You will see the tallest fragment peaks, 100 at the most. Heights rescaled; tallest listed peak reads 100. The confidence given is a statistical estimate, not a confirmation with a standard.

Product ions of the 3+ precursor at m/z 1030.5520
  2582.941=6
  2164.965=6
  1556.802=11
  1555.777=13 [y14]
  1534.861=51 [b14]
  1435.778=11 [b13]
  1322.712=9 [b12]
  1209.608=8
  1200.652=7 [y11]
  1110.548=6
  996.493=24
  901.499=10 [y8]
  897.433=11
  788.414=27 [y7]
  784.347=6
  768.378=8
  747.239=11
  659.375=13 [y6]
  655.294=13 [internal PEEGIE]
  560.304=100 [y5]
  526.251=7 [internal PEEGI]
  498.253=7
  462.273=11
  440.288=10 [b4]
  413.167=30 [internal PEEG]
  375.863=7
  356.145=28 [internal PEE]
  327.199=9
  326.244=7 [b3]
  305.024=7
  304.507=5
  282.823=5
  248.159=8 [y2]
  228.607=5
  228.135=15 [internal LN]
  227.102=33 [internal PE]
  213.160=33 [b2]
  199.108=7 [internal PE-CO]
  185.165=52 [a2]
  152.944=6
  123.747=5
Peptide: LVLNVGYSHPVE[Methyl]IVPEEGIEIEVPSQTK, probability 35%
Precursor neutral mass: 3088.634 Da

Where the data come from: Source organism: Bacillus subtilis subsp. subtilis str. 168. Recorded for this sample: strain: 168. The sample was digested using trypsin. For these measurements the instrument was Q Exactive.